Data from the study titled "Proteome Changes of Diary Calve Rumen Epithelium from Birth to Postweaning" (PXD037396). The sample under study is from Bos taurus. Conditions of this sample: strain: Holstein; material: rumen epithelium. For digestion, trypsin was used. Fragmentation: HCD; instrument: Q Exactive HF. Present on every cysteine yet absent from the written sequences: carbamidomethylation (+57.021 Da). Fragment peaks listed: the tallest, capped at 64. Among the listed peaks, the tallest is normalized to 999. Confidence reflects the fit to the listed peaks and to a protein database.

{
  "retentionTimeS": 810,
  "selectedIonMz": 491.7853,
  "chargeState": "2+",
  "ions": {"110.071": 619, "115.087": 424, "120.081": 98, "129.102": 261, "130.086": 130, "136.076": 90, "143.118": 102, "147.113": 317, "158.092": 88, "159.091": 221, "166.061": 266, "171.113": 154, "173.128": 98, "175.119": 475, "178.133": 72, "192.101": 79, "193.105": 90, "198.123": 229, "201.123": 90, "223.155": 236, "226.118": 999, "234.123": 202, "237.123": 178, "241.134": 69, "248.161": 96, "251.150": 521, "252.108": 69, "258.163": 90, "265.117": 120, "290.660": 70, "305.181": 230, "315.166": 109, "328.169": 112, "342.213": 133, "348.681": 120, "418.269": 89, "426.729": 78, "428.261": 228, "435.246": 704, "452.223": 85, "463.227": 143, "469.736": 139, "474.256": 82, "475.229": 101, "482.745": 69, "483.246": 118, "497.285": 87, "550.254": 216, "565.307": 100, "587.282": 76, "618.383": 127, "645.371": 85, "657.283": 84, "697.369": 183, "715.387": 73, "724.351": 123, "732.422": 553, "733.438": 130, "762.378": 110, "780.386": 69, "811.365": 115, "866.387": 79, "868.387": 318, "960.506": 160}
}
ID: LHNSLIGTK, very high
Molecular formula: C43H75N13O13 | Share of listed intensity explained: 38% | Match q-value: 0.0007 | Order not shown by the fragments: none
Annotation:
110.071	H immonium
129.102	y1-H2O
130.086	y1-NH3
147.113	y1
201.123	y4-NH3^2
223.155	a2
248.161	y2
251.150	b2
305.181	y3
315.166	internal NSL
418.269	y4
426.729	y8-NH3^2
435.246	y8^2
452.223	b4
565.307	b5
618.383	y6
715.387	y7-NH3
732.422	y7